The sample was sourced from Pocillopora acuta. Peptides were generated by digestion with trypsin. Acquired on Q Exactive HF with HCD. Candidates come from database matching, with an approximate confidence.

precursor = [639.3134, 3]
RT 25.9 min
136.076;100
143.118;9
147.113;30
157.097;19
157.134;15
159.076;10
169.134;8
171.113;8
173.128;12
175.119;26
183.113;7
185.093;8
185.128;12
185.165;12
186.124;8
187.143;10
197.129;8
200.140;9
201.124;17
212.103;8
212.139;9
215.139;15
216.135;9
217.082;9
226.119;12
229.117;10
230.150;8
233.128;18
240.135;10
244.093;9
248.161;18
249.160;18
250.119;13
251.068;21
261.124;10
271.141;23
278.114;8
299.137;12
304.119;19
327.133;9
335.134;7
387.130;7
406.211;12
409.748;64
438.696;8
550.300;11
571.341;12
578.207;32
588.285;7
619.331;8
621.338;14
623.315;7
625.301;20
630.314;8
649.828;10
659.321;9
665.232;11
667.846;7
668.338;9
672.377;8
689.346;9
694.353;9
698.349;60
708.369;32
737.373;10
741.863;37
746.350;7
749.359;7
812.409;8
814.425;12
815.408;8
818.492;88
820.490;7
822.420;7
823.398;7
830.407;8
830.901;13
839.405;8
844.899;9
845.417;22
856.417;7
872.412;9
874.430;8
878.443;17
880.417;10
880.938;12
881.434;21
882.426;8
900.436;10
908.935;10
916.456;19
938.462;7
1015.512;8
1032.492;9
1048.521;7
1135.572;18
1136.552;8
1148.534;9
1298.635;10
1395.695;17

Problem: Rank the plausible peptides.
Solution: VGNYSPYSDDPRFAVTK
Probability: 99%

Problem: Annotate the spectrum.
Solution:
136.076 → Imm-Y
147.113 → y1
157.097 → b2
201.124 → y4-NH3²⁺
230.150 → y2-H2O
248.161 → y2
271.141 → b3
335.134 → GNY internal
409.748 → y7²⁺
578.207 → PYSDD internal
649.828 → y11²⁺
689.346 → y12-H2O²⁺
698.349 → y12²⁺
741.863 → y13²⁺
818.492 → y7
823.398 → y14²⁺
880.417 → y15²⁺
908.935 → y16²⁺
1135.572 → y10
1298.635 → y11
1395.695 → y12

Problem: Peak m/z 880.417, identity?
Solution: What appears at m/z 880.417 is y15²⁺, namely the last 15 residues (NYSPYSDDPRFAVTK), charge 2+.

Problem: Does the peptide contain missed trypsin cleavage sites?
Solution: 1, located after R12.

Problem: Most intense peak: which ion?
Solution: It is Imm-Y at m/z 136.076: the immonium ion of tyrosine.